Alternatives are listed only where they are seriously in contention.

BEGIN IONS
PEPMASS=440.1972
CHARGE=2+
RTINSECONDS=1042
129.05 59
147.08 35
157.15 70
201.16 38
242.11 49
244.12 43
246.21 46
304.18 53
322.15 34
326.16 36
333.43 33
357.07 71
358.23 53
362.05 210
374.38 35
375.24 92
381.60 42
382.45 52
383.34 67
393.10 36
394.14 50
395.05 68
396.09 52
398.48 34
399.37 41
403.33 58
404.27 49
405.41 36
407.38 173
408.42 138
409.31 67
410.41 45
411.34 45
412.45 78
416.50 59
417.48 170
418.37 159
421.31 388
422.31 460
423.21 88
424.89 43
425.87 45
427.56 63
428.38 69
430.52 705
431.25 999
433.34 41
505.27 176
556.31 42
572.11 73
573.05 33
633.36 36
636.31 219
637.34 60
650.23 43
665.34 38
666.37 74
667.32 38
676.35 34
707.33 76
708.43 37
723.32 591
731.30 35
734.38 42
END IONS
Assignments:
y1 +K	147.08
y5	505.27
y6 +M	636.31
y7 +S	723.32
y7 2+	362.05
b2 +GV	157.15
b3 +S	244.12
b4 +M	375.24
b7 +GED	676.35
prec-H2O 2+	431.25
y6 M+1	637.34
Call: GVSMGEDGK (98%)
Modifications: none
Share of listed intensity explained: 36%
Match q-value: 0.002
Taxon: Clostridioides difficile
Order taken from the database: G1-V2, G5-D7

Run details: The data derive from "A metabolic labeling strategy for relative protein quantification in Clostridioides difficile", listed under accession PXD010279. Biological source: Clostridioides difficile 630. Sample conditions: strain: 630Δerm; material: cells; extract: cytosolic protein fraction; medium: brain heart infusion (BHI) complex medium; time: late exponential phase; internal standard: 15N-labelled cells grown on 15N-CDCM. Proteolysis was carried out with trypsin. Fragmentation by CID; spectra measured on LTQ Orbitrap Velos. The fragment scans are low resolution (about ±0.5 m/z).